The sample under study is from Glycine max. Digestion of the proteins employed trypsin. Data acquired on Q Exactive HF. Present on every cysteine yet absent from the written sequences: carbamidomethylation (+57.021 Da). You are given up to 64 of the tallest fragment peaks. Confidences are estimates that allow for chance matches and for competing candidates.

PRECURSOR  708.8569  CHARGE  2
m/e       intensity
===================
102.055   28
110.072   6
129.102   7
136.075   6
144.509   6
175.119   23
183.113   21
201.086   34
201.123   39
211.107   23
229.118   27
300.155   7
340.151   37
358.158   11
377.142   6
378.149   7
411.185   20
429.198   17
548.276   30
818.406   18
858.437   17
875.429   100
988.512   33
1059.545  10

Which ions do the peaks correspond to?
a1 (102.06); y1 (175.12); int. EA (201.09); a2 (201.12); b2-H2O (211.11); b2 (229.12); int. VEA (300.16); b3-H2O (340.15); b3 (358.16); b4-H2O (411.19); b4 (429.20); y6 (548.28); y9 (818.41); y10 (875.43); y11 (988.51); y12 (1059.55)

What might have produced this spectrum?
EVEAIGGNVGASASR (0.99)

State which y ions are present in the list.
y1, y6, y9, y10, y11 and y12.

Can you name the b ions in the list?
b2, b3 and b4.

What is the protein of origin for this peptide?
Complex III subunit II (LOC100794691, I1KV08), residues 141 to 155; the same sequence is also encoded elsewhere (other genes: 1).